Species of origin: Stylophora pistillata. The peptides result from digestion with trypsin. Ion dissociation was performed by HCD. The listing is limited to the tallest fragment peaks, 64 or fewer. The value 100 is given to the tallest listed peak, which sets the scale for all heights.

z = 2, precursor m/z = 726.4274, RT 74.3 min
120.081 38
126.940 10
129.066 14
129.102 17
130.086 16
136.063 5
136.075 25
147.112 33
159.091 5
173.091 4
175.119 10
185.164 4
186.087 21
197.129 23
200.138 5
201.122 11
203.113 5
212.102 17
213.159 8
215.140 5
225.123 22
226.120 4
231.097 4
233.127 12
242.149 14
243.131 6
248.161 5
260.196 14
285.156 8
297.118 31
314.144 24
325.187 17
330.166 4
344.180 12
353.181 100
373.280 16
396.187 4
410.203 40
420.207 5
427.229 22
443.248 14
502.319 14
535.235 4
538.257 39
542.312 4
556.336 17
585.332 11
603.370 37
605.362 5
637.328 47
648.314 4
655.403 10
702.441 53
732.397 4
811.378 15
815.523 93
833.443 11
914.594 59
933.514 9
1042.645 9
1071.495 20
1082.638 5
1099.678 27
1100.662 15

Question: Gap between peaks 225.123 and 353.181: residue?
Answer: They sit 128.058 apart, and that matches glutamine (Q) (residue mass 128.059).

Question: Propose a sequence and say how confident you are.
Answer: (-17.03)-QLQGQVIVTELIK, 99%

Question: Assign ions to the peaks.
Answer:
129.102,y(1)-H2O
130.086,y(1)-NH3
147.112,y(1)
185.164,internal VI-CO
186.087,internal QG
197.129,a(2)
201.122,internal VT
213.159,internal VI
215.140,internal EL-CO
225.123,b(2)
231.097,internal TE
242.149,internal LQ
243.131,internal EL
260.196,y(2)
285.156,internal GQV
314.144,internal QGQ
325.187,a(3)
330.166,internal VTE
344.180,internal TEL
353.181,b(3)
373.280,y(3)
410.203,b(4)
427.229,internal LQGQ
443.248,internal IVTE
502.319,y(4)
538.257,b(5)
603.370,y(5)
605.362,y(11)-H2O²⁺
637.328,b(6)
702.441,y(6)
732.397,b(7)-H2O
815.523,y(7)
914.594,y(8)
933.514,b(9)-NH3
1042.645,y(9)
1082.638,y(10)-NH3
1099.678,y(10)

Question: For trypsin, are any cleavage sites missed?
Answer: No.

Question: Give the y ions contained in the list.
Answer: y1, y2, y3, y4, y5, y6, y7, y8, y9 and y10.

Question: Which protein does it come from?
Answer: Membrane-associated guanylate kinase, WW and PDZ domain-containing protein 2 (Magi2, A0A2B4S4V3), residues 379 to 391.